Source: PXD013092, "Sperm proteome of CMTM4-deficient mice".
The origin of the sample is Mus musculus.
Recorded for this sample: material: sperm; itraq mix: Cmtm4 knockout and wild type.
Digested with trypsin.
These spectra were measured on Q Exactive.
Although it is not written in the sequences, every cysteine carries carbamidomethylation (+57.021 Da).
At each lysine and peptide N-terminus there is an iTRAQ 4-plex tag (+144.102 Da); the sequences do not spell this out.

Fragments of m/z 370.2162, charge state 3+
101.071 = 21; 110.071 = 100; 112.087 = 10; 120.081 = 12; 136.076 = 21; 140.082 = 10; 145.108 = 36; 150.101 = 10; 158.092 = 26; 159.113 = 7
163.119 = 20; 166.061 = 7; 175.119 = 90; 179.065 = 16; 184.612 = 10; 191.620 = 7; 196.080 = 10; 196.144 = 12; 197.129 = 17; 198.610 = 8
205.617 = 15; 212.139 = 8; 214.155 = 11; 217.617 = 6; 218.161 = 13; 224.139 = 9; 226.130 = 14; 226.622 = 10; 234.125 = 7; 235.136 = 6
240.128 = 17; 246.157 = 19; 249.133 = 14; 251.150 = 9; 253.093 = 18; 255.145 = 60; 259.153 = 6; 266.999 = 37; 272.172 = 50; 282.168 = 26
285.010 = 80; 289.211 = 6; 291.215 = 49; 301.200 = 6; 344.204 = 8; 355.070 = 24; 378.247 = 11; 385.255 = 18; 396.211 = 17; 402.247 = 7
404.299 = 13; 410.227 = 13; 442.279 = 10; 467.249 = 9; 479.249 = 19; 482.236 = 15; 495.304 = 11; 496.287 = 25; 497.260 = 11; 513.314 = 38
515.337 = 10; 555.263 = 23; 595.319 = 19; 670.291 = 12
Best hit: HQSVQLPR [99%]
Modified residues: only the fixed ones; Calculated monoisotopic mass: 1107.6271 Da; Mass error: -0.3 ppm; Share of listed intensity explained: 48%; Backbone bonds with an ion: 7 of 7; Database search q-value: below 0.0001; Neutral mass: 1107.627 Da
Matched peaks:
- y1, 175.119
- y2, 272.172
- y3, 385.255
- y4, 513.314
- b1, 282.168
- b2, 410.227
- b2^2, 205.617
- b3, 497.260
- b3^2, 249.133
- y1-NH3, 158.092
- y2-NH3, 255.145
- y4-H2O, 495.304
- y4-NH3, 496.287
- b3-H2O, 479.249
- b3-H2O^2, 240.128
- imm Q, 101.071
- imm H, 110.071
- imm R-NH3, 112.087
- cleaved tag, 145.108